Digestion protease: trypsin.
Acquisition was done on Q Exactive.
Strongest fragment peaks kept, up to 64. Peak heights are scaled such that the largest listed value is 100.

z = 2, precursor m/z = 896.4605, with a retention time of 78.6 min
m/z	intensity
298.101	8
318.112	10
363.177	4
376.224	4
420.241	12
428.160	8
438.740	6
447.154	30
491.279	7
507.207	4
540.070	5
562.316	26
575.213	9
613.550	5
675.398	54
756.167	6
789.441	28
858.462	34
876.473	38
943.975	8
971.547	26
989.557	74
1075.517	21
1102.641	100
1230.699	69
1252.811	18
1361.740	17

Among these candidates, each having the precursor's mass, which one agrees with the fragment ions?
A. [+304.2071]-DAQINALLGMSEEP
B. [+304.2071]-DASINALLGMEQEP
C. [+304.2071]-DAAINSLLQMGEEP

Selected: C, [+304.2071]-DAAINSLLQMGEEP. Count the b and y ions that match: 2 for A, 5 for B and 10 for C.

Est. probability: 99%
Fragment ions: 318.112 (internal MGE) | 420.241 (b1) | 447.154 (internal MGEE) | 491.279 (b2) | 562.316 (b3) | 675.398 (b4) | 789.441 (b5) | 858.462 (b6-H2O) | 876.473 (b6) | 971.547 (b7-H2O) | 989.557 (b7) | 1102.641 (b8) | 1230.699 (b9) | 1361.740 (b10)